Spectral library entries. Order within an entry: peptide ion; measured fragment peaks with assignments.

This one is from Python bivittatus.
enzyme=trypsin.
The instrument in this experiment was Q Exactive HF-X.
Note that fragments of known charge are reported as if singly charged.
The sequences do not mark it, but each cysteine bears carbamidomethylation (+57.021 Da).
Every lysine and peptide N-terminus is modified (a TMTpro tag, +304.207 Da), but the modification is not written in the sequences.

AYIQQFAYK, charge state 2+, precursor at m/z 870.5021
1. 110.072|6.51
2. 120.081|8.50 (immonium F)
3. 169.097|7.10
4. 175.119|7.57
5. 230.170|20.74
6. 233.180|7.90
7. 272.172|6.89
8. 305.214|20.06 (cleaved tag)
9. 323.225|14.56
10. 376.252|17.42 (b1)
11. 388.288|7.07
12. 392.246|20.36
13. 404.283|5.72
14. 451.320|22.20 (y1)
15. 505.330|11.63
16. 539.315|15.88 (b2)
17. 562.352|21.48
18. 565.310|5.57
19. 614.383|9.85 (y2)
20. 652.399|11.52 (b3)
21. 685.421|8.82 (y3)
22. 780.457|9.14 (b4)
23. 813.480|10.09
24. 832.489|7.36 (y4)
25. 908.517|8.39 (b5)
26. 927.505|6.73
27. 1055.584|6.69 (b6)
28. 1081.581|11.61
29. 1126.623|6.74 (b7)
30. 1178.632|25.59
31. 1207.607|9.37
32. 1235.654|22.06
33. 1348.736|11.60
34. 1435.776|6.79
35. 1534.810|6.28
36. 1565.833|12.68
37. 1578.843|55.62
38. 1583.859|92.53
39. 1675.965|11.20
40. 1739.981|100.00
Match probability: 99%